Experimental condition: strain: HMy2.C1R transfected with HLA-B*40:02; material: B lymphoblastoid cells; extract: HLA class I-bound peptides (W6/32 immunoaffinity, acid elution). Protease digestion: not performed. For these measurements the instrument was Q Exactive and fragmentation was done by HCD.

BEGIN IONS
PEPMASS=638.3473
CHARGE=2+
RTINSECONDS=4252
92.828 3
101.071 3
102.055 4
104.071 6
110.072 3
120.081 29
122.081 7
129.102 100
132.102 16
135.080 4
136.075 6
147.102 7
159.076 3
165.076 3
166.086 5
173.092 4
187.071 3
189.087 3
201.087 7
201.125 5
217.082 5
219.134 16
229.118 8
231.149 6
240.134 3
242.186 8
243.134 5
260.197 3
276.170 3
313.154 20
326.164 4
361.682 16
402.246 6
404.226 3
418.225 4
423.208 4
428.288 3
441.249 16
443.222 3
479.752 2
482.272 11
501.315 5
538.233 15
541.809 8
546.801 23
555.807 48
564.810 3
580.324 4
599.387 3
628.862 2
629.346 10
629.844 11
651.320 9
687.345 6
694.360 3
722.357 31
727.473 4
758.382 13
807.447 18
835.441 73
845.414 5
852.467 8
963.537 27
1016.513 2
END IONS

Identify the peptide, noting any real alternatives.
{"REHDIAIKFF": "99%"}

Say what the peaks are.
166.09 y1; 313.15 y2; 441.25 y3; 423.21 b3; 538.23 b4; 651.32 b5; 326.16 b5^2+; 722.36 b6; 361.68 b6^2+; 835.44 b7; 418.23 b7^2+; 963.54 b8; 482.27 b8^2+; 555.81 b9^2+; 546.80 b9-H2O^2+; 694.36 a6; 807.45 a7; 629.35 precursor-H2O^2+; 201.13 int. DI-CO; 229.12 int. DI; 242.19 int. IK; 276.17 int. KF; 102.06 imm E; 110.07 imm H; 120.08 imm F; 629.84 precursor-H2O^2+ isotope

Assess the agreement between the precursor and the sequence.
theoretical_mz=638.3459; error=+2.3 ppm.

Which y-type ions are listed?
y1, y2 and y3.

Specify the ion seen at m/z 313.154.
The ion y2 gives the peak at m/z 313.154; it corresponds to the last 2 residues (FF), charge 1+.

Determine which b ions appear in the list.
b3, b4, b5, b6, b7, b8 and b9.